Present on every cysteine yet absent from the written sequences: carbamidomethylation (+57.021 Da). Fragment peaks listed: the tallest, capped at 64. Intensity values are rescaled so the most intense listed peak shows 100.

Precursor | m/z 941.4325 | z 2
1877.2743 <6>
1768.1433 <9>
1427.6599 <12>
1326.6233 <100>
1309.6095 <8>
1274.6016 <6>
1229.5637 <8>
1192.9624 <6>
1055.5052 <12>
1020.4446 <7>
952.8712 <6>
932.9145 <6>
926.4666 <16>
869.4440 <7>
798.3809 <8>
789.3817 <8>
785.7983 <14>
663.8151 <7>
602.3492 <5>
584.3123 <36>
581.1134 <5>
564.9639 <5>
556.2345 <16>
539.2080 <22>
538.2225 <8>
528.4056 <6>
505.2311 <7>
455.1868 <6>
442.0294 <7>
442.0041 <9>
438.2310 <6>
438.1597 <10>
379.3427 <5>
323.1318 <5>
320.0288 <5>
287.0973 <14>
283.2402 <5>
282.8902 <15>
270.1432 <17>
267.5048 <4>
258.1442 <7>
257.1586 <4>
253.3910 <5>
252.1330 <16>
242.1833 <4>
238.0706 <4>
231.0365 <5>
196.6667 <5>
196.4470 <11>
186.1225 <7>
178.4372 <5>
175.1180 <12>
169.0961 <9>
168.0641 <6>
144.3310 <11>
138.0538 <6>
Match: DGNPATPSSEGPTSPPSQR (0.99)
Modifications: none
Elemental formula: C76H120N24O32
Monoisotopic mass: 1880.8500 Da
Error: +0.2 ppm
Bonds covered: 9 of 18
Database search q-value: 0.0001
Protein match: DNA replication licensing factor MCM4 (MCM4, A0A671UPR7)
Species: Sparus aurata
Measured neutral mass: 1880.850 Da
Stretches of unproven order: D1-N3, P4-A5, P12-S14, P15-Q18
Peak annotations:
int. PA	169.0961
y1	175.1180
int. PAT-H2O	252.1330
int. PAT	270.1432
b3	287.0973
b5-NH3	438.1597
b5	455.1868
b6-H2O	538.2225
b6-NH3	539.2080
b6	556.2345
y5	584.3123
y13^2	663.8151
y16-H2O^2	789.3817
y16^2	798.3809
y8	869.4440
y9	926.4666
p-NH3^2	932.9145
y10	1055.5052
y12	1229.5637
y13	1326.6233
y14	1427.6599

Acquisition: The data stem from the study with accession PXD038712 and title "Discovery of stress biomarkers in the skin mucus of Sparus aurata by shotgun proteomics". Organism(s): Sparus aurata. The sample: material: skin mucus; treatment: hypoxia. The peptides result from digestion with trypsin. Note that the instrument was Q Exactive.